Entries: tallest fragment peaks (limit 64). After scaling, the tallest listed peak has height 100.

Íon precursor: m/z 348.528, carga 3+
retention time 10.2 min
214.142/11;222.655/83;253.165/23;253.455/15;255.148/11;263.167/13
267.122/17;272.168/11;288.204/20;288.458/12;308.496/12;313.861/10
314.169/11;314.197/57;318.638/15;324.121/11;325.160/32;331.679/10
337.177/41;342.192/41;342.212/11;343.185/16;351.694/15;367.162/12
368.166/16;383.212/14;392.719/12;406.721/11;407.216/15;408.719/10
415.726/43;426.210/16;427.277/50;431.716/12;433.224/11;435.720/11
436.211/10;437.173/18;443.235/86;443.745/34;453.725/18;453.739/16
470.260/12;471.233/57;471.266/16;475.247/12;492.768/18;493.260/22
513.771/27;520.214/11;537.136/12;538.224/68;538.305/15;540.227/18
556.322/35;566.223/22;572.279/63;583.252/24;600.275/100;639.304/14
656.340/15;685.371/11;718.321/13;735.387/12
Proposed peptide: [+57.0215]-RQEELRR (medium)
Observed mass: 1042.562 Da
Ion assignments: 214.142: y3-NH3++, 222.655: y3++, 314.197: a2, 325.160: b2-NH3, 342.192: b2, 343.185: y5-NH3++, 351.694: y5++, 406.721: y6-H2O++, 407.216: y6-NH3++, 415.726: y6++, 427.277: y3-NH3, 443.235: a3, 471.233: b3, 556.322: y4-NH3, 572.279: a4, 583.252: b4-NH3, 600.275: b4, 685.371: y5-NH3

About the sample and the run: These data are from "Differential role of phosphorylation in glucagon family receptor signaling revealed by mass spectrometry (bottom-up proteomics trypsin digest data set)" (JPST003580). The sample was taken from Homo sapiens. Conditions of this sample: strain: FreeStyle 293-F; material: cells; treatment: biotinylated GCGR agonist; dose: 1 µM; time: 10 min. Proteolysis: trypsin.